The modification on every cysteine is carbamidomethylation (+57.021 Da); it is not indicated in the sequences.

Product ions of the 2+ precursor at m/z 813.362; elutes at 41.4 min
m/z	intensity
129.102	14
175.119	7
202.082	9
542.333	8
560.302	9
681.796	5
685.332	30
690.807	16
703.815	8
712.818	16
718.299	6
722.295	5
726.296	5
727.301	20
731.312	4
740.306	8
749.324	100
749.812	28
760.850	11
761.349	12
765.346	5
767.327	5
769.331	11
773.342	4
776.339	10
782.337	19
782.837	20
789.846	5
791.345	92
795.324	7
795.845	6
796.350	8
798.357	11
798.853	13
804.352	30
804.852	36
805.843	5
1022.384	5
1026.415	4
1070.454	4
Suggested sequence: SNPSAVAGNETPGASTK, carrying a potassium ion in place of a proton (+37.956 Da) at an undetermined site
Conf.: low, 40%
Could also be: another sequence or form (low, 60%)
Observed mass: 1624.709 Da
Interpreted peaks: 804.852 (parent-NH3++) | 804.352 (parent-H2O++) | 712.818 (y15++) | 129.102 (y1-H2O+) | 761.349 (y16-H2O++ M+1) | 760.850 (y16-H2O++) | 560.302 (y6+) | 202.082 (b2+) | 703.815 (y15-H2O++) | 1070.454 (y11+)

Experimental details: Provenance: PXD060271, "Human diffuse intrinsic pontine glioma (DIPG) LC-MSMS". This one is from Homo sapiens. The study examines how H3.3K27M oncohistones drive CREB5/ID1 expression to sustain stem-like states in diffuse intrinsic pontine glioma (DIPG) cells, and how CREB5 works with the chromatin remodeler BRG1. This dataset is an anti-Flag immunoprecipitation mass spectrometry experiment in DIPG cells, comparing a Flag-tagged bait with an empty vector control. The proteins underwent trypsin digestion. Fragmentation: HCD; instrument: Q Exactive HF.